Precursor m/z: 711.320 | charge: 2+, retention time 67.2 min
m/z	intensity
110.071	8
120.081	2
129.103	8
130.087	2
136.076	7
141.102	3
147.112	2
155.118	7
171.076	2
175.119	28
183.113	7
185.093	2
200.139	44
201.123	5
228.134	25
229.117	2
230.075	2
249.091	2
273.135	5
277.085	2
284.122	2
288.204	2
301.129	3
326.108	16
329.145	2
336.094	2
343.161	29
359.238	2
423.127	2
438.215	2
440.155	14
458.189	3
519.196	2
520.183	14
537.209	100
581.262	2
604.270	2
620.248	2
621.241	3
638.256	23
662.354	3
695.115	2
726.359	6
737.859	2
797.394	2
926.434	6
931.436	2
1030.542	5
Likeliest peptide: NIDINDVTPNC(triox)R, strong
Mods: trioxidation on C11
Chemical formula: C55H92N18O24S
Theoretical neutral mass: 1420.6253 Da
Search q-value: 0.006
From protein: 26S proteasome regulatory subunit 8 (PSMC5, P62195)
Measured neutral mass: 1420.625 Da
Order not fixed by the main ion series: N1-I2, I4-V7, N10-C11
Annotated peaks:
175.119  y1
183.113  internal-VT-H2O
200.139  a2
201.123  internal-VT
228.134  b2
229.117  internal-ID
230.075  internal-ND
329.145  internal-NDV
343.161  b3
423.127  y3-NH3
440.155  y3
458.189  internal-DIND
519.196  y4-H2O
520.183  y4-NH3
537.209  y4
620.248  y5-H2O
638.256  y5

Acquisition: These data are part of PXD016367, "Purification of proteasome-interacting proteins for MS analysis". Derived from Homo sapiens. Sample conditions: strain: HCT116; material: cells; genotype: PSMD6-EGFP-3xFLAG knock-in (homozygous); treatment: formaldehyde cross-linking 0.2%; extract: anti-FLAG pull-down, FLAG peptide elution. enzyme=trypsin. Instrument: Q Exactive (fragmentation by HCD).